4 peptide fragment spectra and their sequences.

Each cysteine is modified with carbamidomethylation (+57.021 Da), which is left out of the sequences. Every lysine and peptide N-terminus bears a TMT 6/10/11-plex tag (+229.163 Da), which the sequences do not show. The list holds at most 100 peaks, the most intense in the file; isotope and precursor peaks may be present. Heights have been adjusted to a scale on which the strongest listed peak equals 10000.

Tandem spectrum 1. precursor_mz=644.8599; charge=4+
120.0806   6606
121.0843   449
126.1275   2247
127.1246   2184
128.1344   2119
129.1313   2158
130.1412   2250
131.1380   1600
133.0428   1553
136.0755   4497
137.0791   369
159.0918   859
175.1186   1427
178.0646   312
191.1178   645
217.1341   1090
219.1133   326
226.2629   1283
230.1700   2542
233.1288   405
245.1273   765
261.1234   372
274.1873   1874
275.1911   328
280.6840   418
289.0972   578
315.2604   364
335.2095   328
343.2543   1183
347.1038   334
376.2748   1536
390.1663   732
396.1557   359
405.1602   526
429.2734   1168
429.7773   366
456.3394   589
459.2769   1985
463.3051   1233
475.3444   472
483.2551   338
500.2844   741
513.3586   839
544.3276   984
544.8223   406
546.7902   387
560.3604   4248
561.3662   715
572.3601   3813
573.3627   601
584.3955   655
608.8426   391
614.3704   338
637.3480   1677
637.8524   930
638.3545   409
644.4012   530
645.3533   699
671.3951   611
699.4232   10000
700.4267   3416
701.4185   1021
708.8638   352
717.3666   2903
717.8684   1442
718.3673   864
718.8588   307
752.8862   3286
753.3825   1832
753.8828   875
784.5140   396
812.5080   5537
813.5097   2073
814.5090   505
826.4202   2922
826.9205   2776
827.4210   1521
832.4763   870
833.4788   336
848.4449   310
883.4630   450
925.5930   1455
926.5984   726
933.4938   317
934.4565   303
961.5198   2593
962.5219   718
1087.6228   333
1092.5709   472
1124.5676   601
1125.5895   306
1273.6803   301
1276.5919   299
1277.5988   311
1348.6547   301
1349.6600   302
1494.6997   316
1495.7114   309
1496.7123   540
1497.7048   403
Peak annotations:
* 175.1186 = y1
* 274.1873 = y2
* 500.2844 = y4
* 429.2734 = y5++
* 1087.6228 = y7
* 544.3276 = y7++
* 608.8426 = y8++
* 1273.6803 = y9
* 637.3480 = y9++
* 717.3666 = y10++
* 752.8862 = y11++
* 826.4202 = y12++
* 343.2543 = b1
* 456.3394 = b2
* 513.3586 = b3
* 584.3955 = b4
* 699.4232 = b5
* 812.5080 = b6
* 925.5930 = b7
* 483.2551 = y4-NH3
* 708.8638 = y10-NH3++
* 315.2604 = a1
* 784.5140 = a6
* 191.1178 = internal FA-CO
* 219.1133 = internal FA
* 289.0972 = internal ACG
* 347.1038 = internal CGE
* 120.0806 = Imm-F
* 133.0428 = Imm-C(cam)
* 230.1700 = cleaved tag
* 126.1275 = tag reporter
* 127.1246 = tag reporter
* 128.1344 = tag reporter
* 129.1313 = tag reporter
* 130.1412 = tag reporter
* 131.1380 = tag reporter
* 121.0843 = Imm-F 13C
* 275.1911 = y2 13C
* 429.7773 = y5++ 13C
* 637.8524 = y9++ 13C
* 638.3545 = y9++ 13C2
* 700.4267 = b5 13C
* 717.8684 = y10++ 13C
* 718.3673 = y10++ 13C2
* 753.3825 = y11++ 13C
* 753.8828 = y11++ 13C2
* 813.5097 = b6 13C
* 814.5090 = b6 13C2
* 826.9205 = y12++ 13C
* 827.4210 = y12++ 13C2
* 926.5984 = b7 13C
Possible peptides:
1. ILGADLIFACGETEKPEVR (99%)
Error: +0.8 ppm; Taxon: Homo sapiens; Order taken from the database: T13-E14, P16-E17

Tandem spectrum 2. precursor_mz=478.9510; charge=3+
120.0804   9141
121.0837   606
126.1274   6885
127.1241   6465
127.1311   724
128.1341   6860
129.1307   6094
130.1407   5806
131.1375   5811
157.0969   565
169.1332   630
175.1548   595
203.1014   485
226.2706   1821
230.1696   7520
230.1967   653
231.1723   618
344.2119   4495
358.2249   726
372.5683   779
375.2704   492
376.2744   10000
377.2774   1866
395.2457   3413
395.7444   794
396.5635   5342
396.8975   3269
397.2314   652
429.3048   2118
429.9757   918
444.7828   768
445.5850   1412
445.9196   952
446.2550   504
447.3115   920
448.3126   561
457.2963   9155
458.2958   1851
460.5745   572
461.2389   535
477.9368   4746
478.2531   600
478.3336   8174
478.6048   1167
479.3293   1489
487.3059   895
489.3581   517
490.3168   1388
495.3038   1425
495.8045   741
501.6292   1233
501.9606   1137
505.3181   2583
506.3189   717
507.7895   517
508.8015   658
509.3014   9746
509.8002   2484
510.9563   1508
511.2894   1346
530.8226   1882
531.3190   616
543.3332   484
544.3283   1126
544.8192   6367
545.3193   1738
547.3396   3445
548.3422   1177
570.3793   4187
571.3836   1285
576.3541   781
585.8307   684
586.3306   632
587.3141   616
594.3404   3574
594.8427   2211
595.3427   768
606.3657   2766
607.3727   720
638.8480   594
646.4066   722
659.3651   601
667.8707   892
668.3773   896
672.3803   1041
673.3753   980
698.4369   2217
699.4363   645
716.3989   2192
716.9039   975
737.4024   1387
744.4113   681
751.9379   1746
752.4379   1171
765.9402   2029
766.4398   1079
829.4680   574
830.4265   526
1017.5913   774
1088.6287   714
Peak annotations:
* 376.2744 = y1
* 505.3181 = y2
* 606.3657 = y3
* 737.4024 = y4
* 344.2119 = b1
* 457.2963 = b2
* 570.3793 = b3
* 698.4369 = b4
* 487.3059 = y2-H2O
* 429.3048 = a2
* 230.1696 = cleaved tag
* 126.1274 = tag reporter
* 127.1241 = tag reporter
* 127.1311 = tag reporter
* 128.1341 = tag reporter
* 129.1307 = tag reporter
* 130.1407 = tag reporter
* 131.1375 = tag reporter
* 231.1723 = cleaved tag 13C
* 377.2774 = y1 13C
* 458.2958 = b2 13C
* 506.3189 = y2 13C
* 571.3836 = b3 13C
* 607.3727 = y3 13C
* 699.4363 = b4 13C
Possible peptides:
1. NLLQMTEK (99%)
Error: -0.4 ppm; Taxon: Homo sapiens; Order taken from the database: none

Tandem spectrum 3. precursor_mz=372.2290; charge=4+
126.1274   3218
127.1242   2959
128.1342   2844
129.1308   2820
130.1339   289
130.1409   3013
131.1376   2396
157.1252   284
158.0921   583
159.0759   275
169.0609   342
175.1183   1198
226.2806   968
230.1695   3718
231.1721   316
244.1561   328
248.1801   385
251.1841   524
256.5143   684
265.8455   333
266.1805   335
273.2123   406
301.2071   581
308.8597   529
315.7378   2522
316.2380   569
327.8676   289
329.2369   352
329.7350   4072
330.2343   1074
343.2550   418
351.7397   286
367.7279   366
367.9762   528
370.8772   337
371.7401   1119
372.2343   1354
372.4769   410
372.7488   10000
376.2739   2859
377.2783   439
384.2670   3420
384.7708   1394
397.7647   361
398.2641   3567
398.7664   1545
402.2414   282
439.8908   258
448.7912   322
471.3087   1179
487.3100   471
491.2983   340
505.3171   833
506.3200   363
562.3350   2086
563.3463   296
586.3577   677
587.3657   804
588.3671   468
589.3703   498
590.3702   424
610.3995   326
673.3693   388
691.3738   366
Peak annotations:
* 376.2739 = y1
* 505.3171 = y2
* 562.3350 = y3
* 691.3738 = y4
* 301.2071 = b1
* 329.7350 = b2++
* 398.2641 = b3++
* 265.8455 = b3+++
* 308.8597 = b4+++
* 491.2983 = b5++
* 327.8676 = b5+++
* 487.3100 = y2-H2O
* 244.1561 = y2-H2O++
* 673.3693 = y4-H2O
* 273.2123 = a1
* 367.7279 = parent-H2O++++
* 367.9762 = parent-NH3++++
* 230.1695 = cleaved tag
* 126.1274 = tag reporter
* 127.1242 = tag reporter
* 128.1342 = tag reporter
* 129.1308 = tag reporter
* 130.1339 = tag reporter
* 130.1409 = tag reporter
* 131.1376 = tag reporter
* 231.1721 = cleaved tag 13C
* 266.1805 = b3+++ 13C
* 330.2343 = b2++ 13C
* 377.2783 = y1 13C
* 398.7664 = b3++ 13C
* 506.3200 = y2 13C
Possible peptides:
1. AKHEGEK (99%)
Error: -3.4 ppm; Order taken from the database: none

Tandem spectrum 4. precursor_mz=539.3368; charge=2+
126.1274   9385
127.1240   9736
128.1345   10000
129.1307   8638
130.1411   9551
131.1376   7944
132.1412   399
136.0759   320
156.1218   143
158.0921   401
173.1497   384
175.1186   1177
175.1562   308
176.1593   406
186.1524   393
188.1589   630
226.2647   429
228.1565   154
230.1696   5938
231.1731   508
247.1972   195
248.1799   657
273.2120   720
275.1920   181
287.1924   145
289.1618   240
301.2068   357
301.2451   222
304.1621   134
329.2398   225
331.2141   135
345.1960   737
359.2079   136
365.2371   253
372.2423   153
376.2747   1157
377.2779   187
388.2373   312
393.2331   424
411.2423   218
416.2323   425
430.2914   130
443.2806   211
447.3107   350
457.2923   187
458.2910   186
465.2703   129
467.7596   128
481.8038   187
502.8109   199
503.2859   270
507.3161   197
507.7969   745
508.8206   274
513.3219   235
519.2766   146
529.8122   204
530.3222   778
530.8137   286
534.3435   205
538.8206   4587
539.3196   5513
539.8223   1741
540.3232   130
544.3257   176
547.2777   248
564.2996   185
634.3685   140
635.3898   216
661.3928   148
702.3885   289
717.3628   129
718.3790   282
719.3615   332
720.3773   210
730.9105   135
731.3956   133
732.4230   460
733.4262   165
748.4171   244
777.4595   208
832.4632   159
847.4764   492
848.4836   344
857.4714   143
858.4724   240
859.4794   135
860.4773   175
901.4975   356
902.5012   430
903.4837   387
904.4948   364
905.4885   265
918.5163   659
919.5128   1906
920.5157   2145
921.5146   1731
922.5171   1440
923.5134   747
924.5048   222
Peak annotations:
* 376.2747 = y1
* 447.3107 = y2
* 534.3435 = y3
* 635.3898 = y4
* 777.4595 = y6
* 301.2068 = b1
* 372.2423 = b2
* 443.2806 = b3
* 544.3257 = b4
* 702.3885 = b6
* 273.2120 = a1
* 230.1696 = cleaved tag
* 126.1274 = tag reporter
* 127.1240 = tag reporter
* 128.1345 = tag reporter
* 129.1307 = tag reporter
* 130.1411 = tag reporter
* 131.1376 = tag reporter
* 132.1412 = tag reporter 13C
* 231.1731 = cleaved tag 13C
* 377.2779 = y1 13C
Possible peptides:
1. AAATSAK (99%)
Error: -0.5 ppm; Taxon: Homo sapiens; Order taken from the database: none

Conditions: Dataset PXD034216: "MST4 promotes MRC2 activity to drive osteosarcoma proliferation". Sample species: Homo sapiens. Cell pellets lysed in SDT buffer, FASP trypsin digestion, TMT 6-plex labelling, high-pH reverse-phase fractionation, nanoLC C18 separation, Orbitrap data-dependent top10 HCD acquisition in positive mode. Sample details: strain: SaOS-2; material: osteosarcoma cells; tmt mix: MST4 overexpression and empty vector control, three replicates each. Proteolytic enzyme: trypsin. MS instrument: Orbitrap Fusion | fragmentation: HCD.